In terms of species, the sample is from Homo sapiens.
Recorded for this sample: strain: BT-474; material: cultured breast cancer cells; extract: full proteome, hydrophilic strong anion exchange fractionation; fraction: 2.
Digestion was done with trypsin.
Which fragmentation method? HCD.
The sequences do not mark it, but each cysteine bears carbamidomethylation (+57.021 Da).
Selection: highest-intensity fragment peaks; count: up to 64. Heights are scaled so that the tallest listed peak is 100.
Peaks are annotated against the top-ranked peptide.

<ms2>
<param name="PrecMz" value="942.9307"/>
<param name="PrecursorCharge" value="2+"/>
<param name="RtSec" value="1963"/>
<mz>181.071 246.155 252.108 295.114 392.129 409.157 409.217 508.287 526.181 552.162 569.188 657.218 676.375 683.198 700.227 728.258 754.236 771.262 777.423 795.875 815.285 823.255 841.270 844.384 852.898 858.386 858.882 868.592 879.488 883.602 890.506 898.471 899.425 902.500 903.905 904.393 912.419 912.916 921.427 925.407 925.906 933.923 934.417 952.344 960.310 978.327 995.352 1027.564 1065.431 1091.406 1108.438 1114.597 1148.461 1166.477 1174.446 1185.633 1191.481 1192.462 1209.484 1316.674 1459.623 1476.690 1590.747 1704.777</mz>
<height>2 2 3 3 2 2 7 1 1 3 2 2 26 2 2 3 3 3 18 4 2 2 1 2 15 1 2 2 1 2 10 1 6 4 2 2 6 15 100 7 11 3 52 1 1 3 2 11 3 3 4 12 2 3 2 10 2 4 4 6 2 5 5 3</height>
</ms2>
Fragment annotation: 181.071 is b1; 246.155 is y2; 295.114 is b2; 392.129 is b3-NH3; 409.157 is b3; 409.217 is y3; 508.287 is y4; 552.162 is b4-NH3; 569.188 is b4; 676.375 is y6; 683.198 is b5-NH3; 700.227 is b5; 754.236 is b6-NH3; 771.262 is b6; 777.423 is y7; 795.875 is y14++; 841.270 is b7-NH3; 844.384 is y15-NH3++; 852.898 is y15++; 890.506 is y8; 933.923 is parent-H2O++; 934.417 is parent-NH3++; 978.327 is b8-NH3; 995.352 is b8; 1027.564 is y9; 1091.406 is b9-NH3; 1108.438 is b9; 1114.597 is y10; 1185.633 is y11; 1191.481 is b10-H2O; 1192.462 is b10-NH3; 1209.484 is b10; 1316.674 is y12; 1459.623 is b13-NH3; 1590.747 is y14; 1704.777 is y15
Proposed peptide: (carb)-HNNCMASHLTPAVYAR, 99%
Share of listed intensity explained: 55%
Backbone bonds with an ion: 13 of 15
Measured neutral mass: 1883.847 Da